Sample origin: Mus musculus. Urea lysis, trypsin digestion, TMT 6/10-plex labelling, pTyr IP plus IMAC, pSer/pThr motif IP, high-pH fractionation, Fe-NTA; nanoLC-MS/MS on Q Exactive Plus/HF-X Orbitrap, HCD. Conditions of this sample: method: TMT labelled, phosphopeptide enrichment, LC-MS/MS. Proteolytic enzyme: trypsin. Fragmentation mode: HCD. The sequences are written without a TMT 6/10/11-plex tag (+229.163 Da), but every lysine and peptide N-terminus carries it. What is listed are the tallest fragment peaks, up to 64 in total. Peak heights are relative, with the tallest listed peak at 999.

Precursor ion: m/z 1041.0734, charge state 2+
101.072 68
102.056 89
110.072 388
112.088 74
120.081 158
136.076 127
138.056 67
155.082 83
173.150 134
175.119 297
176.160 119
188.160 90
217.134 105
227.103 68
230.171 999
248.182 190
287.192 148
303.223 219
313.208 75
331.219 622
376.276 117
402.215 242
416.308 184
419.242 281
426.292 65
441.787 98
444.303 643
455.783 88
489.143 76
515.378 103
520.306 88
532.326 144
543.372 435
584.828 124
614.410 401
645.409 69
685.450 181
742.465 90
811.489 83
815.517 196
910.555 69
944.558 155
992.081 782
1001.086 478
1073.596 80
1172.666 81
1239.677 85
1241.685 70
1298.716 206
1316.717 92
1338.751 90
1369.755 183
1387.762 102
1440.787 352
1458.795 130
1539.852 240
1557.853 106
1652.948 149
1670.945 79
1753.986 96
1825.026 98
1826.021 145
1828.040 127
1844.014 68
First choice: TIVAAGS[Phospho]VEEAVILPFR
Confidence: firm, 99%
Other contenders: -
PTMs: phosphorylation on S7 | Molecular formula: C89[13C]4H155N21[15N]O29P | Calculated mass: 2080.1172 Da | Error: +7.2 ppm | Share of listed intensity explained: 68% | From protein: SH3 and multiple ankyrin repeat domains protein 2 (Shank2, Q80Z38) | Position in protein: 999-1015 | Precursor neutral mass: 2080.132 Da
Peak assignments: 175.119 is y_1, 419.242 is y_3, 532.326 is y_4, 645.409 is y_5, 815.517 is y_7, 944.558 is y_8, 1073.596 is y_9, 1172.666 is y_10, 331.219 is b_1, 444.303 is b_2, 543.372 is b_3, 614.410 is b_4, 685.450 is b_5, 742.465 is b_6, 402.215 is y_3-NH3, 1241.685 is y_11-H3PO4, 1298.716 is y_12-H3PO4, 1369.755 is y_13-H3PO4, 1440.787 is y_14-H3PO4, 1539.852 is y_15-H3PO4, 1652.948 is y_16-H3PO4, 426.292 is b_2-H2O, 811.489 is b_7-H3PO4, 910.555 is b_8-H3PO4, 1239.677 is b_11-H3PO4, 1338.751 is b_12-H3PO4, 303.223 is a_1, 416.308 is a_2, 515.378 is a_3, 992.081 is parent-H3PO4²⁺, 102.056 is imm(E), 112.088 is imm(R-NH3), 120.081 is imm(F), 230.171 is intact tag